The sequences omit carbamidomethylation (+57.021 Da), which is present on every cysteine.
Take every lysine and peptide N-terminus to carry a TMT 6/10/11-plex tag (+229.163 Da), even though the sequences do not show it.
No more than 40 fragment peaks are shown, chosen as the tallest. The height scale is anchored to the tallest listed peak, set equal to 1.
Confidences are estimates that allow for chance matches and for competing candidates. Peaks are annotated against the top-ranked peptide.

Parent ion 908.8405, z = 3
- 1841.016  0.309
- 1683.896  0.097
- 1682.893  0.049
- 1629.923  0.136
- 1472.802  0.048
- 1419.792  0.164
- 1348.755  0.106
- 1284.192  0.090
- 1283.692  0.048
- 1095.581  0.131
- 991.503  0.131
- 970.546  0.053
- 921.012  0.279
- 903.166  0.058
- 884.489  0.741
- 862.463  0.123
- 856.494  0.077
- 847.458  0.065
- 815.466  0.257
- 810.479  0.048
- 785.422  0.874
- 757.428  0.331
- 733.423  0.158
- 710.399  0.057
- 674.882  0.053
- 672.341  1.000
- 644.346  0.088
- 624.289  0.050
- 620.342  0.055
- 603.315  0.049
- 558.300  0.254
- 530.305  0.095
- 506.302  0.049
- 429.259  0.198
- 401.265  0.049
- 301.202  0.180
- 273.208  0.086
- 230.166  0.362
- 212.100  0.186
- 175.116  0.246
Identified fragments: 175.116 y1, 212.100 internal PN, 230.166 tag ion, 273.208 a1, 301.202 b1, 401.265 a2, 429.259 b2, 506.302 y4, 530.305 a3, 558.300 b3, 603.315 y5-NH3, 620.342 y5, 644.346 a4, 672.341 b4, 674.882 y9²⁺, 710.399 y10²⁺, 733.423 y6, 757.428 a5, 785.422 b5, 815.466 y12²⁺, 856.494 a6, 862.463 y7, 884.489 b6, 903.166 precursor-NH3³⁺, 921.012 y14²⁺, 970.546 y15²⁺, 991.503 y8, 1095.581 b8, 1348.755 y9, 1419.792 y10, 1629.923 y12, 1841.016 y14
Top hit: AQENIVPNPLAKEELNFLAR (0.99)
Mods: only the fixed ones; Share of listed intensity explained: 93%; Cleavages seen: 15 of 19; Taxon: Mus musculus; Precursor neutral mass: 2723.500 Da; Order taken from the database: P7-N8, P9-L10, F17-A19

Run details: Organism: Mus musculus. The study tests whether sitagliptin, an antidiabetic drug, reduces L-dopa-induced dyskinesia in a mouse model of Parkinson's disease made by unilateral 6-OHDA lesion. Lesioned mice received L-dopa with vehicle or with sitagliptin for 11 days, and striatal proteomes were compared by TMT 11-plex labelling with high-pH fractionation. Recorded for this sample: run type: fraction series; material: striatum; mixed conditions: vehicle + L-dopa and sitagliptin + L-dopa; fraction: fraction 11. Proteins were digested with trypsin. The mass spectrometer used was Orbitrap Exploris 240, with HCD as the fragmentation method.